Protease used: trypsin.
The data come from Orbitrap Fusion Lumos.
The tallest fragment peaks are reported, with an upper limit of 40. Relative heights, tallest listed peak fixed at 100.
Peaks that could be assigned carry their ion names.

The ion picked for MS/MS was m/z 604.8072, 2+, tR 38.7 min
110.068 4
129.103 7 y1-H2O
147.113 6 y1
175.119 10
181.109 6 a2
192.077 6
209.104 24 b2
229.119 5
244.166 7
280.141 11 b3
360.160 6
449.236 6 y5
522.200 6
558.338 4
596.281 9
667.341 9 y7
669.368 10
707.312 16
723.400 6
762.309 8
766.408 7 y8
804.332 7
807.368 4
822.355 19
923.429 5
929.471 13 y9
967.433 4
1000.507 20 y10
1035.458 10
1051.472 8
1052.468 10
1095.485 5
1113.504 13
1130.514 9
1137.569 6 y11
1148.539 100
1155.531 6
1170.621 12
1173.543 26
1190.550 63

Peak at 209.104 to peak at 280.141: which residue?
The residue mass of alanine (A) is 71.037, which matches the gap of 71.037.

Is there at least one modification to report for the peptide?
No, there is none to report.

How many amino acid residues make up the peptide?
Residue count: 12.

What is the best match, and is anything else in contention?
AHAYVFASGGTK
ID confidence: 99%
Could also be: nothing close

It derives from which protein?
3'(2'),5'-bisphosphate nucleotidase 1 (g.39801, A0A1B6F288, Cuerna arida), residues 60 to 71.

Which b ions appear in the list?
b2 and b3.

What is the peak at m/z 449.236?
m/z: 449.236 | Ion: y5 | Description: the last 5 residues (SGGTK), charge 1+

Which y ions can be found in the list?
y1, y5, y7, y8, y9, y10 and y11.